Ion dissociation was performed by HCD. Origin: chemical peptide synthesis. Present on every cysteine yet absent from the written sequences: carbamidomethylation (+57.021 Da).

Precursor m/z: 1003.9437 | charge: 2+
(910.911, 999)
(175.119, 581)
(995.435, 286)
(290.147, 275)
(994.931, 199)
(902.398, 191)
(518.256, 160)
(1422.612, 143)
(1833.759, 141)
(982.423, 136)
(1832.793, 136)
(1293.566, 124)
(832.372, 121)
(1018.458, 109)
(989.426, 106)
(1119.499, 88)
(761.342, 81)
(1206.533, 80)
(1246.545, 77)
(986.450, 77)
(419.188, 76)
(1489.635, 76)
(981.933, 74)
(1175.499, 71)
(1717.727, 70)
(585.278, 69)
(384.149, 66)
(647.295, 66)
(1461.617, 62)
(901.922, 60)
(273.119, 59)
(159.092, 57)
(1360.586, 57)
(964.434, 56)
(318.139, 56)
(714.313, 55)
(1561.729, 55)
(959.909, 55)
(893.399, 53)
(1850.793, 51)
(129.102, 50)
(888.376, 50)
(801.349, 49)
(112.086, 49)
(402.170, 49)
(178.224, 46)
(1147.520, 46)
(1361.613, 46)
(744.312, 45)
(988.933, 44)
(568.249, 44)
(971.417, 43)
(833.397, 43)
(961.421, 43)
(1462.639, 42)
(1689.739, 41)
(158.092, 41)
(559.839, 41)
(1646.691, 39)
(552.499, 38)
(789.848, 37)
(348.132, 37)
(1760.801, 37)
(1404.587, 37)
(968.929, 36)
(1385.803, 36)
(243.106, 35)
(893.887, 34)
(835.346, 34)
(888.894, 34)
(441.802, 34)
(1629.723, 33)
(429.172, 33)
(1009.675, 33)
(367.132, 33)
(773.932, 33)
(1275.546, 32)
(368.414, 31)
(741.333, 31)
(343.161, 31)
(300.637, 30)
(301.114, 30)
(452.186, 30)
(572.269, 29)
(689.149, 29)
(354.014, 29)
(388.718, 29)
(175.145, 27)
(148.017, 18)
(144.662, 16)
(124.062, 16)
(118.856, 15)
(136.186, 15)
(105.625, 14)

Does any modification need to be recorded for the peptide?
No, none.

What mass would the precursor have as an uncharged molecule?
2005.873 Da, from (m/z − 1.00728) × 2.

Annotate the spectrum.
m/z 910.911: y15++
m/z 175.119: y1
m/z 995.435: precursor-NH3++
m/z 290.147: y2
m/z 994.931: precursor-H2O++
m/z 902.398: y15-NH3++
m/z 518.256: y4
m/z 1422.612: y12
m/z 1832.793: b16
m/z 1293.566: y11
m/z 832.372: y7
m/z 1018.458: y8
m/z 989.426: b9
m/z 1119.499: y9
m/z 761.342: y6
m/z 1206.533: y10
m/z 1246.545: b11
m/z 419.188: y3
m/z 1489.635: b13
m/z 1175.499: b10
m/z 1717.727: b15
m/z 585.278: b5
m/z 647.295: y5
m/z 273.119: a3
m/z 159.092: imm W
m/z 1360.586: b12
m/z 714.313: b6
m/z 959.909: y16-NH3++
m/z 888.376: b8
m/z 801.349: b7
m/z 112.086: imm R-NH3
m/z 744.312: y6-NH3
m/z 568.249: b5-NH3
m/z 971.417: b9-H2O
m/z 1689.739: y14-NH3
m/z 158.092: y1-NH3
m/z 789.848: y13++
m/z 1404.587: y12-H2O
m/z 243.106: int(NQ)
m/z 429.172: b4
m/z 1275.546: y11-H2O
m/z 343.161: int(NEV)
m/z 301.114: b3

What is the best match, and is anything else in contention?
ADNQRESSTWANEVEDR
Confidence: 99%

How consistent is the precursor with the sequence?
+0.1 ppm, based on a calculated m/z of 1003.9436.

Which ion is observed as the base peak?
Peak at m/z 910.911, assigned y15++: the last 15 residues (NQRESSTWANEVEDR), charge 2+.

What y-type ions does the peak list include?
y1, y2, y3, y4, y5, y6, y7, y8, y9, y10, y11, y12, y13 and y15.